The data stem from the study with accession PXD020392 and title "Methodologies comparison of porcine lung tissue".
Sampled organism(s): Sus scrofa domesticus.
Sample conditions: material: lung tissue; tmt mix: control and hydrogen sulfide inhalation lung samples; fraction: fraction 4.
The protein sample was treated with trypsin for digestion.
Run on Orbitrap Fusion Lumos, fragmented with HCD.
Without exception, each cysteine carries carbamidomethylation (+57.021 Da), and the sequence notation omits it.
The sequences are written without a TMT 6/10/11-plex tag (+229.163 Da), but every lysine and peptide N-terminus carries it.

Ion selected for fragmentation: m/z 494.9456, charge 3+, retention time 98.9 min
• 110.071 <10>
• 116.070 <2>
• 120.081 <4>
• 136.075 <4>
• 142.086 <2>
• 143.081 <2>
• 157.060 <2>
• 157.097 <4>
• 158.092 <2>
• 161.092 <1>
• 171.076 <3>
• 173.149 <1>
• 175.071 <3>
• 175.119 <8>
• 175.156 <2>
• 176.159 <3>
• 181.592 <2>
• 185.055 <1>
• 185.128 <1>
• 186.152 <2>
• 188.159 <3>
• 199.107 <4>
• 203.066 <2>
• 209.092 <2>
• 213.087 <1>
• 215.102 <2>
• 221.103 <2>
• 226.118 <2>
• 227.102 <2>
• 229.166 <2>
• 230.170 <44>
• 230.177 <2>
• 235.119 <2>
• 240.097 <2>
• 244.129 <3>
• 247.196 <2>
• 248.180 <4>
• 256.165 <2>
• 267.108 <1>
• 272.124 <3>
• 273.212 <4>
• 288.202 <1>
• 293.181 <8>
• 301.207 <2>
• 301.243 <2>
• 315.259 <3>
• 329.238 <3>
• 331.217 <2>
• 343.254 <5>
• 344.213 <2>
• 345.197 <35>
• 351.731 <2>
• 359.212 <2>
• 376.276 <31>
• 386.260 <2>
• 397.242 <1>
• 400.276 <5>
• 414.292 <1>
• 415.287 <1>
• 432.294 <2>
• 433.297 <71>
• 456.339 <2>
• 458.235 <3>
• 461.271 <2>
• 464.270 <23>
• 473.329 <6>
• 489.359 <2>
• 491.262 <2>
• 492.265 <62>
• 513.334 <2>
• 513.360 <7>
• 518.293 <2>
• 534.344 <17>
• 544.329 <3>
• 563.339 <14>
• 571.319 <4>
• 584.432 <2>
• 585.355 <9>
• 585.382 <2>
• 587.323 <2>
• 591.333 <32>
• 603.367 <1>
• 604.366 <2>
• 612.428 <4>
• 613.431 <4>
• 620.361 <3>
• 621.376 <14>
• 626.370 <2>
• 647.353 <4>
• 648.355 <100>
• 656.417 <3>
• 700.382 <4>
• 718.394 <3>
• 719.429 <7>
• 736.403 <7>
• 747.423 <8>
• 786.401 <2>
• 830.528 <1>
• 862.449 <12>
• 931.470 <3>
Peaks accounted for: 376.276 y1 +K, 433.297 y2 +G, 534.344 y3 +T, 621.376 y4 +S, 736.403 y5 +D, 345.197 b1 +D, 492.265 b2 +F, 591.333 b3 +V, 648.355 b4 +G, 747.423 b5 +V, 862.449 b6 +D, 415.287 y2-H2O, 603.367 y4-H2O, 718.394 y5-H2O, 931.470 b7-H2O, 464.270 a2, 563.339 a3, 620.361 a4, 719.429 a5, 157.097 internal VG, 175.071 internal DS-CO, 185.055 internal DS-H2O, 203.066 internal DS, 215.102 internal VD, 256.165 internal VGV, 272.124 internal GVD, 120.081 imm F, 230.170 cleaved tag
Matches:
1. DFVGVDSTGK (0.99)
Modifications: only the fixed ones
Elemental formula: C60[13C]8H109N13[15N]2O21
Precursor error: +1.2 ppm
Order not fixed by the main ion series: none